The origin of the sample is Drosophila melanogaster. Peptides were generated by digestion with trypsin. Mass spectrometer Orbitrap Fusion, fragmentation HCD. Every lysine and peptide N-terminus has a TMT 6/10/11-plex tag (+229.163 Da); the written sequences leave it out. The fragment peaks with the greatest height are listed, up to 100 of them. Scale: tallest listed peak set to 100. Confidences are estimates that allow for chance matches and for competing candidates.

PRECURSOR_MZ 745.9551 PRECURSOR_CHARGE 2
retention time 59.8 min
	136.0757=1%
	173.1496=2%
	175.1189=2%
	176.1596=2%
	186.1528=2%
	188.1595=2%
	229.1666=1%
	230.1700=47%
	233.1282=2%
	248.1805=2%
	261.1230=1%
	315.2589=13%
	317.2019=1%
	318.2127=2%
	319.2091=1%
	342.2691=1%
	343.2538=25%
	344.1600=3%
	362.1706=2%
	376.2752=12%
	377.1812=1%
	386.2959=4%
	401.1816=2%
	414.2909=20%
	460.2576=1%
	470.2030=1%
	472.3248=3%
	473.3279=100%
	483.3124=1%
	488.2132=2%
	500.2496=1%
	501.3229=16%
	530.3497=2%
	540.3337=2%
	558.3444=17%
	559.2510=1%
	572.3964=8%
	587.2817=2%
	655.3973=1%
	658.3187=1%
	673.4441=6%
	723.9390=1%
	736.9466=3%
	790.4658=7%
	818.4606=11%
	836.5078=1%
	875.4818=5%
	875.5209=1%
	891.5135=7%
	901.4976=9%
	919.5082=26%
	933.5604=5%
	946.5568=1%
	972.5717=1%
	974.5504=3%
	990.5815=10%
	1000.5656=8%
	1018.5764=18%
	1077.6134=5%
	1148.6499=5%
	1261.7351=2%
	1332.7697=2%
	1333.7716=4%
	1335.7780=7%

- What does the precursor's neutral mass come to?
  From (m/z − 1.00728) × 2 we get 1489.896 Da.

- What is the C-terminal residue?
  That is lysine (K).

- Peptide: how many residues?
  Residue count: 10.

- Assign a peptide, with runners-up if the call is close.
  LASGPYTVPK (secure, 99%)

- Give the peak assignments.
  136.0757 (Y immonium), 230.1700 (intact tag), 233.1282 (internal-PY-CO), 261.1230 (internal-PY), 315.2589 (a1), 343.2538 (b1), 344.1600 (internal-PYT-H2O), 362.1706 (internal-PYT), 376.2752 (y1), 386.2959 (a2), 414.2909 (b2), 473.3279 (y2), 483.3124 (b3-H2O), 501.3229 (b3), 530.3497 (a4), 540.3337 (b4-H2O), 558.3444 (b4), 572.3964 (y3), 655.3973 (b5), 673.4441 (y4), 736.9466 (prec-H2O 2+), 790.4658 (a6), 818.4606 (b6), 836.5078 (y5), 891.5135 (a7), 901.4976 (b7-H2O), 919.5082 (b7), 933.5604 (y6), 972.5717 (y7-H2O), 990.5815 (y7), 1000.5656 (b8-H2O), 1018.5764 (b8), 1077.6134 (y8), 1148.6499 (y9)